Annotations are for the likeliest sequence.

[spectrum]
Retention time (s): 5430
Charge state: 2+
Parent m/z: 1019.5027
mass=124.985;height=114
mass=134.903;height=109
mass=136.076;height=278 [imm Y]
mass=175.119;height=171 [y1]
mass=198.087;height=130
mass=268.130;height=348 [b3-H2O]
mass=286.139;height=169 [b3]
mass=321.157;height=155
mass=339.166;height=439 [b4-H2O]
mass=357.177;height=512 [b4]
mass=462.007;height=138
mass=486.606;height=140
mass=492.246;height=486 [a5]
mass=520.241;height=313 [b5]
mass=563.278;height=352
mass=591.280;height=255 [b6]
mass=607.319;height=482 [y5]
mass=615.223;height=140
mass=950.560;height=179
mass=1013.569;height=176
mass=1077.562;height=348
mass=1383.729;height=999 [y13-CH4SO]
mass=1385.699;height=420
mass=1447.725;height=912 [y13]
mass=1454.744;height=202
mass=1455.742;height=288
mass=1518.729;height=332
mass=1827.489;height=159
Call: PSTAYAPEGSPILM[+15.9949]PAYTR - 90%
Formula: C91H140N22O29S
Monoisotopic mass: 2036.9877 Da
Bond coverage: 6 of 18
Taxon: Homo sapiens

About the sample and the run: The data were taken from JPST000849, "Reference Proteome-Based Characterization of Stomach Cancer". The sample analysed here came from Homo sapiens. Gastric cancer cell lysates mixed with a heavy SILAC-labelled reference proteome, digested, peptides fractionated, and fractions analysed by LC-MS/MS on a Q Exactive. Sample details: strain: MKN-45; material: cells; health: stomach cancer; fraction: fraction 7. Enzyme used for proteolysis: trypsin. These are HCD spectra acquired on Q Exactive.